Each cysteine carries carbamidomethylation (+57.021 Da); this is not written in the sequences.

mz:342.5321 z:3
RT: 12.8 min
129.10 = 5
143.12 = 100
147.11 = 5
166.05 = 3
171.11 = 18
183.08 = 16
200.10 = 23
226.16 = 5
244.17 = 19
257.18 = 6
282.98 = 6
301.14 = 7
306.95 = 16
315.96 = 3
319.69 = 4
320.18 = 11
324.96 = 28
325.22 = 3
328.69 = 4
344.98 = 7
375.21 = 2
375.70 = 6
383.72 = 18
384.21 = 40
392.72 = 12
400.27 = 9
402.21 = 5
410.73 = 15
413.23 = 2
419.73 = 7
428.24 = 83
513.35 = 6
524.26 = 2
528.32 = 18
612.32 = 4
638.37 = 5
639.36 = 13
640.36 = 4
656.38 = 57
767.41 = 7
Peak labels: y1 at 147.11, y2 at 244.17, y3 at 400.27, y4 at 528.32, y5 at 656.38, y5^2 at 328.69, y6^2 at 392.72, y7^2 at 428.24, b2 at 171.11, y1-18 at 129.10, y2-18 at 226.16, y5-17 at 639.36, y5-17^2 at 320.18, y6-17 at 767.41, y6-17^2 at 384.21, y7-17^2 at 419.73, a2 at 143.12, AQ internal at 200.10, QQR internal at 413.23
Putative IDs:
  GLAQQQRPK [almost certain]
Precursor mass error: -3.2 ppm; Cleavages seen: 7 of 8; Protein's organism: Homo sapiens; Measured neutral mass: 1024.574 Da; Residues the ladder does not order: G1-L2

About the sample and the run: Species: Homo sapiens. The digesting enzyme was trypsin. Ion dissociation was performed by HCD.